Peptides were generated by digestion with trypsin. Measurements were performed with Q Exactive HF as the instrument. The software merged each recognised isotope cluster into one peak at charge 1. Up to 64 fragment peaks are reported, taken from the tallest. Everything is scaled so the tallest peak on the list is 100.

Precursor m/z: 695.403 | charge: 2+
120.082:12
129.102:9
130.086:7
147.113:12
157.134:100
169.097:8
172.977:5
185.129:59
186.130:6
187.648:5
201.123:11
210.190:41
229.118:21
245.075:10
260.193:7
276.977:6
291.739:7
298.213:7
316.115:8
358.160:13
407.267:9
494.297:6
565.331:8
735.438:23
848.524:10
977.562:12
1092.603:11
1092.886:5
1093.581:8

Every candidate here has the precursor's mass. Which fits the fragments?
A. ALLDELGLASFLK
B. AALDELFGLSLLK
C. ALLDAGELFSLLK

Candidate A: ALLDELGLASFLK. Matched b and y ion counts: 11 for A, 2 for B and 6 for C.

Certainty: almost certain, 99%
Peak annotations:
ion	m/z
a2	157.13
b2	185.13
y7	735.44
int(LD)	229.12
int(LDE)	358.16
y9	977.56
y1	147.11
imm(F)	120.08
int(LD-CO)	201.12
y10	1092.60
int(DE)	245.08
y8	848.52
y3	407.27
y1-H2O	129.10
y5	565.33
b3	298.21
y1-NH3	130.09
y2	260.19
y4	494.30
b2 iso1	186.13